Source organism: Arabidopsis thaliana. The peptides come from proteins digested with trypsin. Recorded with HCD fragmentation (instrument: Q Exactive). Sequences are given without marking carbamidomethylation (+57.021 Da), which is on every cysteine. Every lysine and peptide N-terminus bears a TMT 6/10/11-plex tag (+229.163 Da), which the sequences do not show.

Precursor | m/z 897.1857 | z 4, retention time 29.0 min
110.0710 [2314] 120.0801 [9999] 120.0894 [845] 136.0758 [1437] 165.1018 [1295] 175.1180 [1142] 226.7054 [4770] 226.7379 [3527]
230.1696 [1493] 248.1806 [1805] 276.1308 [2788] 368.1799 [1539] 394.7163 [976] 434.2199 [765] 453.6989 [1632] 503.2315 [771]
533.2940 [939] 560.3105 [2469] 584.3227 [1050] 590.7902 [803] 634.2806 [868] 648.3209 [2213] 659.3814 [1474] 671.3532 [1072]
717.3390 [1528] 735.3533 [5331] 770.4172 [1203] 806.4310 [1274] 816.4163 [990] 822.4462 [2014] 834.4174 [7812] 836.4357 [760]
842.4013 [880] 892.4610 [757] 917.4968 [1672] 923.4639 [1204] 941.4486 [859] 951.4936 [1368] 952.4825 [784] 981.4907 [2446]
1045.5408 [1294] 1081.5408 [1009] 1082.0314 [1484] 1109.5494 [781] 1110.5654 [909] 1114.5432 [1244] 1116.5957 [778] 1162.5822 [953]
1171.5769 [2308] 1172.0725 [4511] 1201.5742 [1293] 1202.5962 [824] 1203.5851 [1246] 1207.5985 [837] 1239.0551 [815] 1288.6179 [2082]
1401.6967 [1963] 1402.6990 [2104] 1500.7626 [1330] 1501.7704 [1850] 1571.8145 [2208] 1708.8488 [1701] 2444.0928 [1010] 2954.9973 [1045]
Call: GM[Oxidation]VDSVFQAPM[Oxidation]GTGTHHAVLSSYEYVSQGLR, probability 99%
Elemental formula: C153[13C]4H242N41[15N]O50S2 | Theoretical neutral mass: 3584.7231 Da | Precursor error: -2.6 ppm | Bond coverage: 22 of 30 | Stretches of unproven order: G1-M2, P10-M11, G12-T15, S27-L30
Peak annotations:
175.1180	y1
560.3105	y5
659.3814	y6
822.4462	y7
951.4936	y8
1114.5432	y9
1201.5742	y10
1288.6179	y11
1401.6967	y12
1500.7626	y13
1571.8145	y14
1708.8488	y15
923.4639	y16++
1081.5408	y20++
1203.5851	y22++
434.2199	b2
533.2940	b3
648.3209	b4
735.3533	b5
834.4174	b6
981.4907	b7
1109.5494	b8
1171.5769	y22-CH4SO++
584.3227	b4-CH4SO
671.3532	b5-CH4SO
717.3390	b5-H2O
770.4172	b6-CH4SO
816.4163	b6-H2O
917.4968	b7-CH4SO
1045.5408	b8-CH4SO
1116.5957	b9-CH4SO
1162.5822	b9-H2O
806.4310	a6
276.1308	internal FQ
110.0710	imm(H)
120.0801	imm(F)
136.0758	imm(Y)
230.1696	whole tag
952.4825	y8 isotope
1082.0314	y20++ isotope
1110.5654	b8 isotope
1172.0725	y22-CH4SO++ isotope
1202.5962	y10 isotope
1402.6990	y12 isotope
1501.7704	y13 isotope